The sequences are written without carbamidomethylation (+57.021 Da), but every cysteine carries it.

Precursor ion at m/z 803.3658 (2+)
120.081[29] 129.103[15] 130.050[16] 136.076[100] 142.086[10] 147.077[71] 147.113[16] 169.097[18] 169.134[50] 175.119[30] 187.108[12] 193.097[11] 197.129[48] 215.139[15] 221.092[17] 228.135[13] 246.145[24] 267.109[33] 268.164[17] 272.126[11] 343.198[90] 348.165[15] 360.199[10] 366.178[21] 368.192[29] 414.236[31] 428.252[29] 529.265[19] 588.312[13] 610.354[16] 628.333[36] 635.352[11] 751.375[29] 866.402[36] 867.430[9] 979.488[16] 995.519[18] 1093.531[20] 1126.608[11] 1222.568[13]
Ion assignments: 175.12 (y(1) +R), 588.31 (y(5)), 751.38 (y(6) +Y), 866.40 (y(7) +D), 979.49 (y(8) +L), 1093.53 (y(9) +N), 1222.57 (y(10) +E), 221.09 (b(2) +YG), 193.10 (a(2)), 136.08 (immonium Y)
Candidates:
* YGYENLDYANVER - confident
Mass error: +3.9 ppm; Explained intensity: 28%; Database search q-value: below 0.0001; Organism: Caenorhabditis elegans; Measured neutral mass: 1604.717 Da; Order not shown by the fragments: Y1-G2, A9-E12

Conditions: Species in the dataset: Caenorhabditis elegans and Homo sapiens. Proteins were digested with trypsin. Setup: Q Exactive HF, HCD.